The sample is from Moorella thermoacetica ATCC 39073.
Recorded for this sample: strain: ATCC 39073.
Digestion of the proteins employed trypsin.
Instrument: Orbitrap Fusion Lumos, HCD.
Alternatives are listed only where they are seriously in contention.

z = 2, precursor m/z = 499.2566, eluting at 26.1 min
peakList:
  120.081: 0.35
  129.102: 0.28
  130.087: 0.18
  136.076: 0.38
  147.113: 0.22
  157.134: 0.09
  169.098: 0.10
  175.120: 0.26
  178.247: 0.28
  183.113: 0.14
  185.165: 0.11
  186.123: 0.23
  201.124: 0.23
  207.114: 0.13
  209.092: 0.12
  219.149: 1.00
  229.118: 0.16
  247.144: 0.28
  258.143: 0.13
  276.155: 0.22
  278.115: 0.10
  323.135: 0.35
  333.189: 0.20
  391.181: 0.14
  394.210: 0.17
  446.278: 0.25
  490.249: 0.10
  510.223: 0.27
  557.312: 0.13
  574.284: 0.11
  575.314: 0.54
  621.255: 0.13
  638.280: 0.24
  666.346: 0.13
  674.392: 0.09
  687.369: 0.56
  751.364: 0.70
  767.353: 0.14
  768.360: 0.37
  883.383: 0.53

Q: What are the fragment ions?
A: {"147.113": "y1", "276.155": "y2", "510.223": "y4", "638.280": "y5", "751.364": "y6", "247.144": "b2", "575.314": "b5", "129.102": "y1-H2O", "130.087": "y1-NH3", "258.143": "y2-H2O", "574.284": "y5-CH4SO", "621.255": "y5-NH3", "687.369": "y6-CH4SO", "557.312": "b5-H2O", "219.149": "a2", "490.249": "prec-H2O(2+)", "120.081": "imm(F)"}

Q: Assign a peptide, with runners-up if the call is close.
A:
  FVLQSM[Oxidation]EK | secure

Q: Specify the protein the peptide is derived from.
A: Oxidoreductase FAD/NAD(P)-binding protein (Moth_0816, Q2RKA6), residues 217 to 224 (other genes whose proteins hold it: 1).

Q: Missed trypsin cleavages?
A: It has none.

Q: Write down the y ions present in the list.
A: y1, y2, y4, y5 and y6.